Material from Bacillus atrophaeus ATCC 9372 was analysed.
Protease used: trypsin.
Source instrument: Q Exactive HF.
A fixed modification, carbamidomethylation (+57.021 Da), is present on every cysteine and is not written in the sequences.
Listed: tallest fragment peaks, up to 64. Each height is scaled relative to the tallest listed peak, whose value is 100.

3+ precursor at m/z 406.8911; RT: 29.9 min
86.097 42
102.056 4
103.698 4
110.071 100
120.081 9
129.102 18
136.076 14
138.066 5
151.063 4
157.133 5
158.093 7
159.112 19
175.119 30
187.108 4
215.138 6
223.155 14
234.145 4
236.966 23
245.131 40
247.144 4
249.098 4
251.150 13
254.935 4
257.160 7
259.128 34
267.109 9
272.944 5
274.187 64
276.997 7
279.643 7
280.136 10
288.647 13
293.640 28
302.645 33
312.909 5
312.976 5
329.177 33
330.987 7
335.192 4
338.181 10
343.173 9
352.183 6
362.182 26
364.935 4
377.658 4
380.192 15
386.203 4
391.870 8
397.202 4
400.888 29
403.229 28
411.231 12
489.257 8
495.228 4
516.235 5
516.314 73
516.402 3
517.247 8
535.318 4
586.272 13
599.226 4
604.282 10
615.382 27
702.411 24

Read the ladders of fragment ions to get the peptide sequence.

Neutral precursor mass: 1217.651 Da, from m/z 406.8911 at charge 3+.

y series, read from the C-terminus, beginning at water plus a proton (19.018):
y1 175.119: +156.101 = R
y2 274.187: +99.068 = V
y3 403.229: +129.042 = E
y4 516.314: +113.085 = L/I
y5 615.382: +99.068 = V
y6 702.411: +87.029 = S
MH+ - last y ion: 516.25 = a gap, left open

Beginning at a proton (1.007), read the b ions from the N-terminus:
b2 251.150: +250.143 = tentatively H + L/I, order unknown
b3 380.192: +129.042 = E
b4 517.247: +137.055 = H
b5 604.282: +87.035 = S

From these steps alone: [250.143]EHSVLEVR. I and L are not distinguished.

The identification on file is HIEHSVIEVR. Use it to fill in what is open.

HI weighs 250.143, for the gap of 250.143.
The whole peptide comes to 1217.652 Da, against 1217.651 measured.

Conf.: 0.99
Interpreted peaks:
imm. L/I 86.097
imm. E 102.056
imm. H 110.071
y1-NH3 158.093
int. SV-CO 159.112
y1 175.119
int. SV 187.108
a2 223.155
int. EH-H2O 249.098
b2 251.150
y2-NH3 257.160
b4^2 259.128
int. EH 267.109
y2 274.187
b5-H2O^2 293.640
b5^2 302.645
b6-H2O^2 343.173
b6^2 352.183
b3-H2O 362.182
b3 380.192
y3-NH3 386.203
p-H2O^3 400.888
y3 403.229
y7-H2O^2 411.231
a4 489.257
y4 516.314
b4 517.247
b5-H2O 586.272
b5 604.282
y5 615.382
y6 702.411